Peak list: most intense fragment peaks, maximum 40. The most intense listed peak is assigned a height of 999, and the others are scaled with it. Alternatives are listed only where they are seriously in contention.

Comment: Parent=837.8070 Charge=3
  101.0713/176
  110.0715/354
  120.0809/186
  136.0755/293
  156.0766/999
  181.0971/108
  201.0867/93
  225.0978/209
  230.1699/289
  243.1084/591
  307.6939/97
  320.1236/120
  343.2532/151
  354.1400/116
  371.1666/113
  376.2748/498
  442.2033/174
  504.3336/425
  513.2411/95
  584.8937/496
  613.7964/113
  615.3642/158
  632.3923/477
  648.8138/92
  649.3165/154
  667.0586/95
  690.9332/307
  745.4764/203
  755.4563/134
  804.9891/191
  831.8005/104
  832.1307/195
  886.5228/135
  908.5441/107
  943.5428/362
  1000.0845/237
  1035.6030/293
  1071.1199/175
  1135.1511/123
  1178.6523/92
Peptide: [+229.1629]-IIQQVK[+229.1629]PDEVYNLAAQSH (0.99)
Modifications: a TMT 6/10/11-plex tag on the N-terminus and a TMT 6/10/11-plex tag on K6 | Molecular formula: C107[13C]8H185N27[15N]2O33 | Bonds covered: 12 of 17 | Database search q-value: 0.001 | Protein match: GDP-mannose 4,6-dehydratase (gmd, A0A6P1ZKI0) | Location: 74-91 | Peptide ends: one end was not made by the enzyme
Fragment ions: 156.0766 = y1 | 243.1084 = y2 | 584.8937 = b6²⁺ | 943.5428 = b12²⁺ | 110.0715 = imm H | 690.9332 = b8²⁺ | 1035.6030 = b14²⁺ | 136.0755 = imm Y | 230.1699 = tag ion | 1000.0845 = b13²⁺ | 225.0978 = y2-H2O | 832.1307 = p-NH3³⁺ | 804.9891 = b10²⁺ | 101.0713 = imm Q | 1071.1199 = b15²⁺ | 442.2033 = y4 | 343.2532 = b1 | 886.5228 = b11²⁺ | 755.4563 = b9²⁺ | 1135.1511 = b16²⁺ | 354.1400 = y3-NH3 | 371.1666 = y3 | 831.8005 = p-H2O³⁺ | 513.2411 = y5

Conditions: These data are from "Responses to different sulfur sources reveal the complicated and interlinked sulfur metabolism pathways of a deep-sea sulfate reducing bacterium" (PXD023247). Organism: Oceanidesulfovibrio marinus. The sample: run type: fraction series; strain: CS1; material: cells. Enzymatic digestion was performed using trypsin. The instrument in this experiment was Q Exactive Plus; ions were fragmented by HCD.